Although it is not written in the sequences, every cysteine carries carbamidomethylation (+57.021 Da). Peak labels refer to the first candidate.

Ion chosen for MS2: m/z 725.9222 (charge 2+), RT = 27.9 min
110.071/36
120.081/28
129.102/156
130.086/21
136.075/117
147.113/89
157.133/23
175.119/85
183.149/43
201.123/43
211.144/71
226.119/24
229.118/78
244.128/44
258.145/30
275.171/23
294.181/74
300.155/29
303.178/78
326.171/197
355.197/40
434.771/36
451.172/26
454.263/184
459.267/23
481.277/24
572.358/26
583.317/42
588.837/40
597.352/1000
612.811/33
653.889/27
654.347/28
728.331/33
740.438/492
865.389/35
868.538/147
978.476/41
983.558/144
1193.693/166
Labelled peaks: y_2 (303.178), y_4 (459.267), y_5 (572.358), y_7 (740.438), y_8 (868.538), y_8^2+ (434.771), y_9 (983.558), y_11 (1193.693), y_11^2+ (597.352), y_12^2+ (653.889), b_3 (258.145), b_4 (355.197), b_6 (583.317), y_11-17^2+ (588.837), int(IP-28) (183.149), int(LD-28) (201.123), int(IP) (211.144), int(LD) (229.118), int(DK) (244.128), int(PLD) (326.171), int(PLDK) (454.263)
Proposed sequence: SGIPLDKPALGVNR(+14.02) - tentative
Measured neutral mass: 1449.830 Da

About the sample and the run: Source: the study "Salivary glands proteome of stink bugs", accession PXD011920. Experimental condition: material: salivary glands (mature females); extract: soluble protein, trypsin digest. For digestion, trypsin was used. Data acquired on Q Exactive Plus.